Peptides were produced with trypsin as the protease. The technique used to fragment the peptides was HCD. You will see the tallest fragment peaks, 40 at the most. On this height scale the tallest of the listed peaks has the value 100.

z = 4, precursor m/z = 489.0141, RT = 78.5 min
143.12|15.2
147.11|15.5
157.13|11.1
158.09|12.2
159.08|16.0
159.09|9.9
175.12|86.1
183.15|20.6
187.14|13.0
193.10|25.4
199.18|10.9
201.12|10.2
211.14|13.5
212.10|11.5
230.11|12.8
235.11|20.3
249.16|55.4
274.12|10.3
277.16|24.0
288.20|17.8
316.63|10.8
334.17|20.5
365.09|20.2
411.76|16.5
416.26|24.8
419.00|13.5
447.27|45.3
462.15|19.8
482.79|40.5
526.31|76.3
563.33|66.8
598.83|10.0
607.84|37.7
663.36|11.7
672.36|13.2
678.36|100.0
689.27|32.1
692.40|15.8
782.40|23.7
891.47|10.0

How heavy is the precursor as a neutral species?
1952.027 Da, i.e. (m/z − 1.00728) × 4.

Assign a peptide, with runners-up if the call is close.
LYLGYEYSAAIQHLRR
Certainty: 99%

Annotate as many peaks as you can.
mz,ion
158.09,y1-NH3
159.08,internal SA
175.12,y1
212.10,internal SAA-H2O
230.11,internal SAA
249.16,a2
277.16,b2
334.17,internal YLG
411.76,y6++
447.27,y7++
482.79,y8++
526.31,y9++
598.83,y10-H2O++
607.84,y10++
663.36,y11-H2O++
672.36,y11++
692.40,y5-NH3
782.40,y13++

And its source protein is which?
Transferrin (TF, F6PKE1), residues 288 to 303.

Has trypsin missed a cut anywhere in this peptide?
Yes: after R15 (1 in all).

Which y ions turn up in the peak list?
y1, y6, y7, y8, y9, y10, y11 and y13.

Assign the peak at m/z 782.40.
The annotation at m/z 782.40 is y13++, which stands for the last 13 residues (GYEYSAAIQHLRR), charge 2+.